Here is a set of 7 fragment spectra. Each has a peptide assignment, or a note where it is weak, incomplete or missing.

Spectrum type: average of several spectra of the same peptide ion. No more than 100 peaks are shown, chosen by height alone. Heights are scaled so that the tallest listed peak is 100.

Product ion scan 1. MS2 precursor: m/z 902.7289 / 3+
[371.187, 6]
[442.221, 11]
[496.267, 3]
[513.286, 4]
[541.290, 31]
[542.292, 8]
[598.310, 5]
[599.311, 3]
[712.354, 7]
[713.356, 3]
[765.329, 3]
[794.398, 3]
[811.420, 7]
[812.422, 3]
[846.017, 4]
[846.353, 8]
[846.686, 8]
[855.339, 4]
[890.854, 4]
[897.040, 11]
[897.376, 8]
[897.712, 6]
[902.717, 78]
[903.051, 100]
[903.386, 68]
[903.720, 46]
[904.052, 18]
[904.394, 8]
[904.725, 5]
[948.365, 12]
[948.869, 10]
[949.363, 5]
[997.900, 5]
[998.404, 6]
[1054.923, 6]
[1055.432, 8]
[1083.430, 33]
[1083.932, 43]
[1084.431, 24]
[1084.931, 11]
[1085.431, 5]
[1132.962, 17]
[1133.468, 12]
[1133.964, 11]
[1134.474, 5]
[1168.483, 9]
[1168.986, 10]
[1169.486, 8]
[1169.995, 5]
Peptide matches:
#1 GLAEAVGNVDAGGEDERDADSSGGDASGK: 90%
Molecular formula: C105H168N34O50
Order not shown by the fragments: G1-L2, A3-E4, G12-D20, S21-K29
Fragment assignments:
- b4, 371.187
- b5, 442.221
- b6, 541.290
- b6 isotope, 542.292
- b7, 598.310
- b7 isotope, 599.311
- b8, 712.354
- b8 isotope, 713.356
- y9, 765.329
- b9-NH3, 794.398
- b9, 811.420
- b9 isotope, 812.422
- y27+++, 846.017
- y27+++ isotope, 846.353
- y27+++ 2nd isotope, 846.686
- y18++, 855.339
- y19++, 890.854
- p-NH3+++, 897.040
- p-NH3+++ isotope, 897.376
- p-NH3+++ 2nd isotope, 897.712
- p+++, 902.717
- p+++ isotope, 903.051
- p+++ 2nd isotope, 903.386
- p+++ 3rd isotope, 903.720
- y20++, 948.365
- y20++ isotope, 948.869
- y20++ 2nd isotope, 949.363
- y21++, 997.900
- y21++ isotope, 998.404
- y22++, 1054.923
- y22++ isotope, 1055.432
- y23++, 1083.430
- y23++ isotope, 1083.932
- y23++ 2nd isotope, 1084.431
- y23++ 3rd isotope, 1084.931
- y24++, 1132.962
- y24++ isotope, 1133.468
- y24++ 2nd isotope, 1133.964
- y24++ 3rd isotope, 1134.474
- y25++, 1168.483
- y25++ isotope, 1168.986
- y25++ 2nd isotope, 1169.486
- y25++ 3rd isotope, 1169.995

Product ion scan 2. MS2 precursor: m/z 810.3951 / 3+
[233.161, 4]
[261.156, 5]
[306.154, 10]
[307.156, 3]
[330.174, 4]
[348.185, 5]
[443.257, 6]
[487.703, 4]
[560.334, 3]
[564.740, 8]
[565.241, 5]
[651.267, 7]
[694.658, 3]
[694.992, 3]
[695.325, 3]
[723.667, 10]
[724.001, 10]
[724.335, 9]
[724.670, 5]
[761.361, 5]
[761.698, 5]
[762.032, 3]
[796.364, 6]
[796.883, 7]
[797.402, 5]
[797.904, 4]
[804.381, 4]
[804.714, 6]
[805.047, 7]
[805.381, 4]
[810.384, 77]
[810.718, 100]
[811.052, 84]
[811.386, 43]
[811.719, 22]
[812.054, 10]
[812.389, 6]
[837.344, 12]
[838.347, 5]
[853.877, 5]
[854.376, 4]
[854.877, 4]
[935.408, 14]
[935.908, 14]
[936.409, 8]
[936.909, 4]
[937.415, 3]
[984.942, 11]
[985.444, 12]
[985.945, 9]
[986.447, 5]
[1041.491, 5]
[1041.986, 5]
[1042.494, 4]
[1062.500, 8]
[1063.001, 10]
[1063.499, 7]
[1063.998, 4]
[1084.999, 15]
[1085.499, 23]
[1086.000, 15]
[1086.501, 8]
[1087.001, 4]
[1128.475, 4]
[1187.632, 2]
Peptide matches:
#1 FLSIVYDHVINPGHWTEDMR: 99%
Molecular formula: C111H161N29O31S
Order not shown by the fragments: H8-I10, P12-G13, T16-D18, M19-R20
Fragment assignments:
- a2, 233.161
- b2, 261.156
- y2, 306.154
- y2 isotope, 307.156
- b3-H2O, 330.174
- b3, 348.185
- b4-H2O, 443.257
- y7++, 487.703
- b5, 560.334
- y9++, 564.740
- y9++ isotope, 565.241
- y5, 651.267
- y17+++, 694.658
- y17+++ isotope, 694.992
- y17+++ 2nd isotope, 695.325
- y18+++, 723.667
- y18+++ isotope, 724.001
- y18+++ 2nd isotope, 724.335
- y18+++ 3rd isotope, 724.670
- y19+++, 761.361
- y19+++ isotope, 761.698
- y19+++ 2nd isotope, 762.032
- y13++, 796.364
- p-H2O+++, 804.381
- p-H2O+++ isotope, 804.714
- p-H2O+++ 2nd isotope, 805.047
- p-H2O+++ 3rd isotope, 805.381
- p+++, 810.384
- p+++ isotope, 810.718
- p+++ 2nd isotope, 811.052
- p+++ 3rd isotope, 811.386
- y6, 837.344
- y6 isotope, 838.347
- y14++, 853.877
- y14++ isotope, 854.376
- y14++ 2nd isotope, 854.877
- y15++, 935.408
- y15++ isotope, 935.908
- y15++ 2nd isotope, 936.409
- y15++ 3rd isotope, 936.909
- y16++, 984.942
- y16++ isotope, 985.444
- y16++ 2nd isotope, 985.945
- y16++ 3rd isotope, 986.447
- y17++, 1041.491
- y17++ isotope, 1041.986
- y17++ 2nd isotope, 1042.494
- b18++, 1062.500
- b18++ isotope, 1063.001
- b18++ 2nd isotope, 1063.499
- b18++ 3rd isotope, 1063.998
- y18++, 1084.999
- y18++ isotope, 1085.499
- y18++ 2nd isotope, 1086.000
- y18++ 3rd isotope, 1086.501
- y9, 1128.475
- b10, 1187.632

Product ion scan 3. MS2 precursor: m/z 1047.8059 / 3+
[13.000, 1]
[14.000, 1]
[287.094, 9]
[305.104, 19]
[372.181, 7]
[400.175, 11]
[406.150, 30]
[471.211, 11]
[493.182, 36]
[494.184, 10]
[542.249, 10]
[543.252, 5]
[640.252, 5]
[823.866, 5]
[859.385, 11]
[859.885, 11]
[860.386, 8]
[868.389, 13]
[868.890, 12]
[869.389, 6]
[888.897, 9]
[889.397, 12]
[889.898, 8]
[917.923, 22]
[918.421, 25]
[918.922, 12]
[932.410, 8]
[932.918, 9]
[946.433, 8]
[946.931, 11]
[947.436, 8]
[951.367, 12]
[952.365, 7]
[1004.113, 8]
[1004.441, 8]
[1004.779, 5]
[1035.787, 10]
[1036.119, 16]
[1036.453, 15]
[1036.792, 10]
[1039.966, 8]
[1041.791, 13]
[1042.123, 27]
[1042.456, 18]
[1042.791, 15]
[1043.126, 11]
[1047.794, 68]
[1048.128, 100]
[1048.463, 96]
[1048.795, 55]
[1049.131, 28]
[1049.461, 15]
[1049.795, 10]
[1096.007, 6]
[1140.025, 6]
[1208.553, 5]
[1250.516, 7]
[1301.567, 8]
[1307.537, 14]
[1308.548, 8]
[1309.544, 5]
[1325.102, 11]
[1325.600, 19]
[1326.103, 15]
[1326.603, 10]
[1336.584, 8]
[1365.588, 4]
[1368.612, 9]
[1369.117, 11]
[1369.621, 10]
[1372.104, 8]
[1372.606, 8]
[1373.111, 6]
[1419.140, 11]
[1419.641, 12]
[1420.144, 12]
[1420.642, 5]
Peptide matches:
#1 GDNIAASYYHSVSPTTAVGGELSHSFSTN(deam)GN: 80%
#2 GDNIAASYYHSVSPTTAVGGELSHSFSTNGN(deam): 5%
The peaks do not settle the modification site.
Fragment assignments, assuming the first:
- b3, 287.094
- y3, 305.104
- a4, 372.181
- b4, 400.175
- y4, 406.150
- b5, 471.211
- y5, 493.182
- y5 isotope, 494.184
- b6, 542.249
- b6 isotope, 543.252
- y6, 640.252
- b16-H2O++, 823.866
- b17-H2O++, 859.385
- b17-H2O++ isotope, 859.885
- b17-H2O++ 2nd isotope, 860.386
- b17++, 868.389
- b17++ isotope, 868.890
- b17++ 2nd isotope, 869.389
- y18++, 888.897
- y18++ isotope, 889.397
- y18++ 2nd isotope, 889.898
- b18++, 917.923
- b18++ isotope, 918.421
- b18++ 2nd isotope, 918.922
- y19++, 932.410
- y19++ isotope, 932.918
- b19++, 946.433
- b19++ isotope, 946.931
- b19++ 2nd isotope, 947.436
- y9, 951.367
- y9 isotope, 952.365
- p-H2O+++, 1041.791
- p-H2O+++ isotope, 1042.123
- p-H2O+++ 2nd isotope, 1042.456
- p-H2O+++ 3rd isotope, 1042.791
- p+++, 1047.794
- p+++ isotope, 1048.128
- p+++ 2nd isotope, 1048.463
- p+++ 3rd isotope, 1048.795
- b22++, 1096.007
- y12, 1250.516
- y13, 1307.537
- y13 isotope, 1308.548
- y13 2nd isotope, 1309.544
- b26++, 1325.102
- b26++ isotope, 1325.600
- b26++ 2nd isotope, 1326.103
- b26++ 3rd isotope, 1326.603
- b13, 1365.588
- b27++, 1368.612
- b27++ isotope, 1369.117
- b27++ 2nd isotope, 1369.621
- b28++, 1419.140
- b28++ isotope, 1419.641
- b28++ 2nd isotope, 1420.144
- b28++ 3rd isotope, 1420.642

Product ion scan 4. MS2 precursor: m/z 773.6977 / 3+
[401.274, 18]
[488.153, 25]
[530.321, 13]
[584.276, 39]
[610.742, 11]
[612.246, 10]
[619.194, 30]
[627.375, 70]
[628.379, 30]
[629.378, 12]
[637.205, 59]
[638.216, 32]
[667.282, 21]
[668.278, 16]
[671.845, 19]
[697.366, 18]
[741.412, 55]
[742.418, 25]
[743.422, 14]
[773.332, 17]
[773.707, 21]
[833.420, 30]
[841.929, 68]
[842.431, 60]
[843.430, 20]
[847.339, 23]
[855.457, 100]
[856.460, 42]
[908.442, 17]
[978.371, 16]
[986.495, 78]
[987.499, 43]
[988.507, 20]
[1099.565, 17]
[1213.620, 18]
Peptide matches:
#1 EMMNMPLMQNLMNNPELIR: 99%
Molecular formula: C96H163N27O29S5
Order not shown by the fragments: E1-M5, P6-L7, E16-R19
Fragment assignments:
- b4-H2O, 488.153
- y4, 530.321
- int. PLMQN, 584.276
- b5-H2O, 619.194
- y5, 627.375
- y5 isotope, 628.379
- y5 2nd isotope, 629.378
- b5, 637.205
- b5 isotope, 638.216
- int. PLMQNL, 697.366
- y6, 741.412
- y6 isotope, 742.418
- y6 2nd isotope, 743.422
- y14-NH3++, 833.420
- y14++, 841.929
- y14++ isotope, 842.431
- b7, 847.339
- y7, 855.457
- y7 isotope, 856.460
- b8, 978.371
- y8, 986.495
- y8 isotope, 987.499
- y8 2nd isotope, 988.507
- y9, 1099.565
- y10, 1213.620

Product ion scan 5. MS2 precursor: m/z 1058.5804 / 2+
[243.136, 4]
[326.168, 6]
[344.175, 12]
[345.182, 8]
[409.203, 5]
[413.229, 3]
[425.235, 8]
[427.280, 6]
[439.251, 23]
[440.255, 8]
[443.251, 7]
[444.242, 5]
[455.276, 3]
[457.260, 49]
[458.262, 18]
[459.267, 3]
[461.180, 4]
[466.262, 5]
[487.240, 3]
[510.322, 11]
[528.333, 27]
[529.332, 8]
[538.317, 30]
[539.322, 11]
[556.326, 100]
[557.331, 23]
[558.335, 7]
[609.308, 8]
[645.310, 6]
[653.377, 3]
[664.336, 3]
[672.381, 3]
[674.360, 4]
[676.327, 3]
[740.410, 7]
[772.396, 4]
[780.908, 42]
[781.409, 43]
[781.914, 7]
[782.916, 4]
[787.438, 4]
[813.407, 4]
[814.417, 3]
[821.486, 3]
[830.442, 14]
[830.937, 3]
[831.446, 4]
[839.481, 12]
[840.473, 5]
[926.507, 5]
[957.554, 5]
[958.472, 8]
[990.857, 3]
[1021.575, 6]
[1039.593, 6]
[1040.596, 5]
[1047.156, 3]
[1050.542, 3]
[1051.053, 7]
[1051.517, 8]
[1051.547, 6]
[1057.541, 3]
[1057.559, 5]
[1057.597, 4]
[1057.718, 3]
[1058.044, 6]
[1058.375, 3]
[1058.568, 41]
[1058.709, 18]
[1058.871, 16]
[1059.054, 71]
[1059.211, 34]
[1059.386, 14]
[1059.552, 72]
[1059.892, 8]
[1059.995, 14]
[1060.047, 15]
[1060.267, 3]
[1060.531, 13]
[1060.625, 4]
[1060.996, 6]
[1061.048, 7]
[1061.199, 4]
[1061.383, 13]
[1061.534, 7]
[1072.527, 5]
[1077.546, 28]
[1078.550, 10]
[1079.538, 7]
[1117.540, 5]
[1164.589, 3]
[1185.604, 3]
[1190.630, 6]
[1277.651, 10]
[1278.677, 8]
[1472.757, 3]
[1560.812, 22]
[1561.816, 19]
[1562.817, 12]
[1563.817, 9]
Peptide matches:
#1 ELTLVPSVSLPSNAVSIDFK: 99%
Molecular formula: C96H158N22O31
Order not shown by the fragments: E1-T3, P11-V15, S16-I17, D18-K20
Fragment assignments:
- b3-H2O, 326.168
- b3, 344.175
- y3, 409.203
- int. LTLV, 427.280
- b4-H2O, 439.251
- b4-H2O isotope, 440.255
- b4, 457.260
- b4 isotope, 458.262
- b4 2nd isotope, 459.267
- a5, 528.333
- a5 isotope, 529.332
- b5-H2O, 538.317
- b5-H2O isotope, 539.322
- b5, 556.326
- b5 isotope, 557.331
- b5 2nd isotope, 558.335
- y5, 609.308
- b6, 653.377
- b7, 740.410
- y15-NH3++, 772.396
- y15++, 780.908
- y15++ isotope, 781.409
- y15++ 2nd isotope, 781.914
- y16++, 830.442
- y16++ isotope, 830.937
- y16++ 2nd isotope, 831.446
- b8, 839.481
- b8 isotope, 840.473
- b9, 926.507
- b10-H2O, 1021.575
- b10, 1039.593
- b10 isotope, 1040.596
- p++, 1058.568
- p++ isotope, 1059.054
- p++ 2nd isotope, 1059.552
- p++ 3rd isotope, 1060.047
- y10-NH3, 1060.531
- y10, 1077.546
- y10 isotope, 1078.550
- y10 2nd isotope, 1079.538
- y11, 1190.630
- y12, 1277.651
- y15, 1560.812
- y15 isotope, 1561.816
- y15 2nd isotope, 1562.817
- y15 3rd isotope, 1563.817

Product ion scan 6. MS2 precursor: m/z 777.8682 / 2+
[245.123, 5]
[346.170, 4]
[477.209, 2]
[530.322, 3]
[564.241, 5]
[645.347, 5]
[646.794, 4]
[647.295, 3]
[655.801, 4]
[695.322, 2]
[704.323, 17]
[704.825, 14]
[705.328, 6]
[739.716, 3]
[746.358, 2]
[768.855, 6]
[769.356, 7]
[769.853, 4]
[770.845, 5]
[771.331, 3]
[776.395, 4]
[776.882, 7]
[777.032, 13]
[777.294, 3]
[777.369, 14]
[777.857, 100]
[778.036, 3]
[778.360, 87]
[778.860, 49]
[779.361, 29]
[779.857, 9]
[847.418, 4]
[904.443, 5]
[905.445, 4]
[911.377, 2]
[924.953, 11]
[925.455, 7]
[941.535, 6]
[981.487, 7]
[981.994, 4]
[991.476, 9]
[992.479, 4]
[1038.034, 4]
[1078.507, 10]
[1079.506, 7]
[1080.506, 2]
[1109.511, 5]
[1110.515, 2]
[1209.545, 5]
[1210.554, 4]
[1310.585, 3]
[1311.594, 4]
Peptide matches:
#1 FPTMSSGAMDLLER: 99%
Molecular formula: C66H107N17O22S2
Order not shown by the fragments: A8-M9, L11-R14
Fragment assignments:
- b2, 245.123
- b3, 346.170
- b4, 477.209
- y4, 530.322
- b5, 564.241
- y5, 645.347
- y12-H2O++, 646.794
- y12-H2O++ isotope, 647.295
- y12++, 655.801
- y13-H2O++, 695.322
- y13++, 704.323
- y13++ isotope, 704.825
- y13++ 2nd isotope, 705.328
- p-H2O++, 768.855
- p-H2O++ isotope, 769.356
- p-H2O++ 2nd isotope, 769.853
- p++, 777.857
- p++ isotope, 778.360
- p++ 2nd isotope, 778.860
- p++ 3rd isotope, 779.361
- y7, 847.418
- y8, 904.443
- y8 isotope, 905.445
- y9, 991.476
- y9 isotope, 992.479
- y10, 1078.507
- y10 isotope, 1079.506
- y10 2nd isotope, 1080.506
- y11, 1209.545
- y11 isotope, 1210.554
- y12, 1310.585
- y12 isotope, 1311.594

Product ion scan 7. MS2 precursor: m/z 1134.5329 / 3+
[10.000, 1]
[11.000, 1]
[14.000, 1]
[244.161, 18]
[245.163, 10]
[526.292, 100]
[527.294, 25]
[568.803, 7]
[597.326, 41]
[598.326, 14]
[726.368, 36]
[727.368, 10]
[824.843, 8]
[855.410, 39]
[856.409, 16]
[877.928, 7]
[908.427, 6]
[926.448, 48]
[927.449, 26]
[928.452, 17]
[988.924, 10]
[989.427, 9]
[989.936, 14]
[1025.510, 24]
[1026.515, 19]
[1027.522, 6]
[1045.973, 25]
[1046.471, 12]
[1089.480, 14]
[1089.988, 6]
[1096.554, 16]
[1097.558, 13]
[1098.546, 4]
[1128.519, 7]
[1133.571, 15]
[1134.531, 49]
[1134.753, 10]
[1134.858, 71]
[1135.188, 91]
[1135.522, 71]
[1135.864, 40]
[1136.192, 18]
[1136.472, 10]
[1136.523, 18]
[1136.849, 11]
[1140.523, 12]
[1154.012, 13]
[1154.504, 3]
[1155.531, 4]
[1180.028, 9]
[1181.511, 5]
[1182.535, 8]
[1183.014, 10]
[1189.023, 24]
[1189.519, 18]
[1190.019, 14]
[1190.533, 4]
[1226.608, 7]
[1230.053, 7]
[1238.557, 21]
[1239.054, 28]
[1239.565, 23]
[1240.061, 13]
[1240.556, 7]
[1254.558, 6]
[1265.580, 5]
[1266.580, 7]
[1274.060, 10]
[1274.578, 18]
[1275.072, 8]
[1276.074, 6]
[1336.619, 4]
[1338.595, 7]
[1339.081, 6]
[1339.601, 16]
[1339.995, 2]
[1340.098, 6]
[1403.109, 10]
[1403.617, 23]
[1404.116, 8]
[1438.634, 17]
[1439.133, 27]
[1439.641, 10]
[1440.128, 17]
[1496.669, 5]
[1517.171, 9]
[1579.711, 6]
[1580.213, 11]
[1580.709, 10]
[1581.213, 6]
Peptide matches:
#1 GIELDGFYGSDHC(cam)PVSLELSEAVAEEAPGQPK: 90%
Molecular formula: C148H225N37O53S
Order not shown by the fragments: G1-V15, S16-E18, L19-E21, P28-Q30, P31-K32
Fragment assignments:
- y2, 244.161
- y5, 526.292
- y5 isotope, 527.294
- y6, 597.326
- y6 isotope, 598.326
- y7, 726.368
- y7 isotope, 727.368
- y8, 855.410
- y8 isotope, 856.409
- y17++, 877.928
- y9-H2O, 908.427
- y9, 926.448
- y9 isotope, 927.449
- y9 2nd isotope, 928.452
- b18++, 988.924
- b18++ isotope, 989.427
- b18++ 2nd isotope, 989.936
- y10, 1025.510
- y10 isotope, 1026.515
- y10 2nd isotope, 1027.522
- y11, 1096.554
- y11 isotope, 1097.558
- y11 2nd isotope, 1098.546
- p-H2O+++, 1128.519
- p+++, 1134.531
- p+++ isotope, 1134.858
- p+++ 2nd isotope, 1135.188
- p+++ 3rd isotope, 1135.522
- b11-H2O, 1136.472
- b22-H2O++, 1180.028
- b22++, 1189.023
- b22++ isotope, 1189.519
- b22++ 2nd isotope, 1190.019
- b22++ 3rd isotope, 1190.533
- b23++, 1238.557
- b23++ isotope, 1239.054
- b23++ 2nd isotope, 1239.565
- b23++ 3rd isotope, 1240.061
- b24++, 1274.060
- b24++ isotope, 1274.578
- b24++ 2nd isotope, 1275.072
- b25++, 1338.595
- b25++ isotope, 1339.081
- b25++ 2nd isotope, 1339.601
- b25++ 3rd isotope, 1340.098
- b26++, 1403.109
- b26++ isotope, 1403.617
- b26++ 2nd isotope, 1404.116
- b27++, 1438.634
- b27++ isotope, 1439.133
- b27++ 2nd isotope, 1439.641
- b27++ 3rd isotope, 1440.128
- b30++, 1579.711
- b30++ isotope, 1580.213
- b30++ 2nd isotope, 1580.709
- b30++ 3rd isotope, 1581.213

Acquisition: Sample species: Zea mays. The fragmentation method was CID.